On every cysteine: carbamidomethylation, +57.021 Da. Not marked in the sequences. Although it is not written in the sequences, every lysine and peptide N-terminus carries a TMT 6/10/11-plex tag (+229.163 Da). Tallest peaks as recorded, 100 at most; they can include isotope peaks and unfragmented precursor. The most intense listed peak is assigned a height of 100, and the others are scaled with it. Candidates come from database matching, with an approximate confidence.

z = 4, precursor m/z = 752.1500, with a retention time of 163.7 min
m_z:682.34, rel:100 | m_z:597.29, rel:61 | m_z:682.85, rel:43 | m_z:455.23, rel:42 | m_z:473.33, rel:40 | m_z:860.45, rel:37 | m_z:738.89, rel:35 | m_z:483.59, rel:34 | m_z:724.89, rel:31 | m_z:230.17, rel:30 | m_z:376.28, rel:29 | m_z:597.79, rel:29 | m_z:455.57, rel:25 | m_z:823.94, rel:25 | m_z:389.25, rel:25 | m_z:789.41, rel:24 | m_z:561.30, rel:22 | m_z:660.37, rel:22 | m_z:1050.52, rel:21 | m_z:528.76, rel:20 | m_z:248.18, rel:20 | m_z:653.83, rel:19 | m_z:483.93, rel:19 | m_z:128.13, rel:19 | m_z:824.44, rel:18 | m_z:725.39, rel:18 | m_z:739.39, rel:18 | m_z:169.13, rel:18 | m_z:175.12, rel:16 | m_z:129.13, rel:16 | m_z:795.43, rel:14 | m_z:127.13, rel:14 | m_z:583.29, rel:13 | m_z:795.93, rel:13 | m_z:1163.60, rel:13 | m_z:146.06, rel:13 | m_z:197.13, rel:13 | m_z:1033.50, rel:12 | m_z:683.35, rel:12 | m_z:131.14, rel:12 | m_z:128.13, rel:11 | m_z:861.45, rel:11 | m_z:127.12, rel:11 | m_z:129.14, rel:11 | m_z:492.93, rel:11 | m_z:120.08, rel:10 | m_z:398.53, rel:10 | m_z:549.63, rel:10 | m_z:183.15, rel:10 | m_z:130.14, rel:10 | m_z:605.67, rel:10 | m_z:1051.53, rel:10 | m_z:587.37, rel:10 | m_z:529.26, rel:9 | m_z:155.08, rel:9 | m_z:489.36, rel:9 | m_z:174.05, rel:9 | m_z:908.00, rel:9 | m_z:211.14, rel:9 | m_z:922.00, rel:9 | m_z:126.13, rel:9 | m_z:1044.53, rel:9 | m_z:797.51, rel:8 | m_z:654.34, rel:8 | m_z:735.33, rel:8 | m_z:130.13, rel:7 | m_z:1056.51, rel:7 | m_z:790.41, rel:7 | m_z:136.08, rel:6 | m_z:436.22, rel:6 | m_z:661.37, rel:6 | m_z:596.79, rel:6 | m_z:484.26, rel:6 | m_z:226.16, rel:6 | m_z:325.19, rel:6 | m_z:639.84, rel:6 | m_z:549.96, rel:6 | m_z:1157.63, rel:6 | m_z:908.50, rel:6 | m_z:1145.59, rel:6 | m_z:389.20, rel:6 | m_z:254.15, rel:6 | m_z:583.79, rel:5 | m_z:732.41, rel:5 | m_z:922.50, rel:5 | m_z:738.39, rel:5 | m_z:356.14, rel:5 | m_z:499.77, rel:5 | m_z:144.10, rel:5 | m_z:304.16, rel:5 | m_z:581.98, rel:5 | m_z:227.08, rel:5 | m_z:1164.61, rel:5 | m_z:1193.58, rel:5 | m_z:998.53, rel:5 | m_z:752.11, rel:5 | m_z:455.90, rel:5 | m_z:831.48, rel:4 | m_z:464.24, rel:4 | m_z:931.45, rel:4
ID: ERGPEEEHLGILGPVIW[Trp->Kynurenin]AEVGDTIR [90%]
Molecular formula: C130[13C]4H214N35[15N]O42
Bond coverage: 17 of 24
Precursor neutral mass: 3004.571 Da
Matched peaks: y1 at 175.12, y3 at 389.25, y5 at 561.30, y6 at 660.37, y7 at 789.41, y8 at 860.45, y9 at 1050.52, y10 at 1163.60, b6++ at 464.24, b7 at 1056.51, b7++ at 528.76, b8 at 1193.58, b8++ at 597.29, b8+++ at 398.53, b9++ at 653.83, b9+++ at 436.22, b10++ at 682.34, b10+++ at 455.23, b11++ at 738.89, b11+++ at 492.93, b12++ at 795.43, b13++ at 823.94, b13+++ at 549.63, b14+++ at 581.98, b15++ at 922.00, y9-NH3 at 1033.50, y10-H2O at 1145.59, internal-GP at 155.08, internal-PV-CO at 169.13, internal-PV at 197.13, internal-GPV at 254.15, internal-IW[Trp->Kynurenin] at 304.16, internal-PEE at 356.14, internal-PEEEHL at 735.33, whole tag at 230.17, reporter ion at 126.13, reporter ion at 127.12, reporter ion at 127.13, reporter ion at 128.13, reporter ion at 128.13, reporter ion at 129.13, reporter ion at 129.14, reporter ion at 130.13, reporter ion at 130.14, reporter ion at 131.14, b10+++ 13C at 455.57, b10+++ 13C2 at 455.90, b7++ 13C at 529.26, b13+++ 13C at 549.96, b8++ 13C at 597.79, b9++ 13C at 654.34, y6 13C at 661.37, b10++ 13C at 682.85, b10++ 13C2 at 683.35, b11++ 13C at 739.39, y7 13C at 790.41, b12++ 13C at 795.93, b13++ 13C at 824.44, y8 13C at 861.45, b15++ 13C at 922.50, y9 13C at 1051.53, y10 13C at 1164.61

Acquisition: Material from Homo sapiens was analysed. The protease used was trypsin. Spectra from Q Exactive, fragmentation method HCD.